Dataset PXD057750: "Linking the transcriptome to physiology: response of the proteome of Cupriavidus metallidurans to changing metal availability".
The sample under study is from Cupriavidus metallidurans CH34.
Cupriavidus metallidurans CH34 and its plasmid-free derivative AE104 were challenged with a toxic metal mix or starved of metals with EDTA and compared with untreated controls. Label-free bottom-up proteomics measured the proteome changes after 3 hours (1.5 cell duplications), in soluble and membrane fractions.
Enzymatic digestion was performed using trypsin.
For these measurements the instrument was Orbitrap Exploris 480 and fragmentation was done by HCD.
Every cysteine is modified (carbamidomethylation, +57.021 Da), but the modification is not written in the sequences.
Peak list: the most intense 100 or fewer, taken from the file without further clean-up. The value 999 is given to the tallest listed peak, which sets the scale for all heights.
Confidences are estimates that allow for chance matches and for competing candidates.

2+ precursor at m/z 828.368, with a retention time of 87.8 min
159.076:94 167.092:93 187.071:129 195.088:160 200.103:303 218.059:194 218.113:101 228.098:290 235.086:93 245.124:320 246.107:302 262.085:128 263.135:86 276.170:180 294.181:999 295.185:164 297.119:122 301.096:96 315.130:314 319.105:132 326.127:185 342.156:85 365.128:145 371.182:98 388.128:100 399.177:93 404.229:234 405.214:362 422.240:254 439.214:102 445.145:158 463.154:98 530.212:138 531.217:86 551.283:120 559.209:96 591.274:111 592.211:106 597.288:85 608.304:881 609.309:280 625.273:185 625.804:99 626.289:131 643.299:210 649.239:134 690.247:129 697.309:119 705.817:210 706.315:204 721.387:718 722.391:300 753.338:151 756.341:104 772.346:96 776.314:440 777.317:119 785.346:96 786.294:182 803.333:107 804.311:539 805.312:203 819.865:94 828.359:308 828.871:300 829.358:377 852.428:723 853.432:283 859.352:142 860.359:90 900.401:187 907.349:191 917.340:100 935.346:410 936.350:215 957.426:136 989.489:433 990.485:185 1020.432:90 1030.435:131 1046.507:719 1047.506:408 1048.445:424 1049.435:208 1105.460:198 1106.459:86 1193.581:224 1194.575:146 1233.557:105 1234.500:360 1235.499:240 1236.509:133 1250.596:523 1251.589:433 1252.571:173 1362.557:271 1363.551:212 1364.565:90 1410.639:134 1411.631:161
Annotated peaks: 294.181 y(2) +FK, 422.240 y(3) +Q, 551.283 y(4) +E, 608.304 y(5) +G, 721.387 y(6) +L, 852.428 y(7) +M, 989.489 y(8) +H, 1046.507 y(9) +G, 1193.581 y(10) +F, 597.288 y(10)^2, 1250.596 y(11) +G, 625.804 y(11)^2, 1410.639 y(12) +C, 705.817 y(12)^2, 756.341 y(13)^2 +T, 246.107 b(3) +SGT, 463.154 b(5) +CG, 804.311 b(8) +FGH, 935.346 b(9) +M, 1048.445 b(10) +L, 1105.460 b(11) +G, 1234.500 b(12) +E, 1362.557 b(13) +Q, 276.170 y(2)-H2O, 404.229 y(3)-H2O, 405.214 y(3)-NH3, 591.274 y(5)-NH3, 1233.557 y(11)-NH3, 697.309 y(12)-NH3^2, 228.098 b(3)-H2O, 388.128 b(4)-H2O, 445.145 b(5)-H2O, 592.211 b(6)-H2O, 649.239 b(7)-H2O, 786.294 b(8)-H2O, 917.340 b(9)-H2O, 1030.435 b(10)-H2O, 218.113 a(3), 776.314 a(8), 907.349 a(9), 1020.432 a(10), 819.865 precursor-NH3^2, 159.076 internal GT, 167.092 internal GH-CO, 187.071 internal GE, 195.088 internal GH, 218.059 internal CG, 262.085 internal TC, 297.119 internal GEQ-H2O, 301.096 internal GTC-H2O, 315.130 internal GEQ, 319.105 internal GTC, 326.127 internal GHM, 342.156 internal FGH, 365.128 internal CGF, 399.177 internal GFGH, 439.214 internal GHML, 295.185 y(2) M+1, 609.309 y(5) M+1, 706.315 y(12)^2 M+1, 722.391 y(6) M+1, 777.317 a(8) M+1, 805.312 b(8) M+1, 853.432 y(7) M+1, 936.350 b(9) M+1, 990.485 y(8) M+1, 1047.506 y(9) M+1, 1106.459 b(11) M+1, 1194.575 y(10) M+1, 1235.499 b(12) M+1, 1236.509 b(12) M+2, 1251.589 y(11) M+1, 1363.551 b(13) M+1, 1364.565 b(13) M+2, 1411.631 y(12) M+1
Shortlist:
- SGTCGFGHMLGEQFK - 99%
Mods: only the fixed ones
Backbone bonds with an ion: 12 of 14
Protein's organism: Cupriavidus metallidurans
Termini: one end was not made by the enzyme
Order taken from the database: S1-G2, F14-K15